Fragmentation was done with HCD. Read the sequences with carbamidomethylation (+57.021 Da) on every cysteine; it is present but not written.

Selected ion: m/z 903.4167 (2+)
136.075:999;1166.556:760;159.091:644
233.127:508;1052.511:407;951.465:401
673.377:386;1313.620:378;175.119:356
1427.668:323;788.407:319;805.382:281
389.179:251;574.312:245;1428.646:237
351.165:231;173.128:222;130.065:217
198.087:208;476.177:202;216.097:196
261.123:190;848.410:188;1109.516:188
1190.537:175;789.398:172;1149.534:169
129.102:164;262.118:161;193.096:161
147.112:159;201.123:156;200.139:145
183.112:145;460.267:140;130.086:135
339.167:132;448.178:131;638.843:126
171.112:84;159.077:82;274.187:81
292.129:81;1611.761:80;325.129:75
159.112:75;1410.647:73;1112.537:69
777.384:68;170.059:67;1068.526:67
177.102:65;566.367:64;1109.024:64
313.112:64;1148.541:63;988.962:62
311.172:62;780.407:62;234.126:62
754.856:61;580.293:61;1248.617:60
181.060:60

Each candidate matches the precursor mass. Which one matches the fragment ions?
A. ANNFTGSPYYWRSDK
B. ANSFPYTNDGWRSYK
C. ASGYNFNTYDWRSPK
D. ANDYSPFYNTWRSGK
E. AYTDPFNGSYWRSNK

Answer: C

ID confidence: 99%
Peak labels: y1-H2O at 129.102, y1-NH3 at 130.086, Imm-Y at 136.075, y1 at 147.112, b2 at 159.077, Imm-W at 159.091, b3-H2O at 198.087, b3 at 216.097, int NF at 262.118, b5-NH3 at 476.177, y5 at 673.377, y6 at 788.407, y7 at 951.465, y8 at 1052.511, y9-H2O at 1148.541, y9-NH3 at 1149.534, y9 at 1166.556, y10 at 1313.620, y11-NH3 at 1410.647, y11 at 1427.668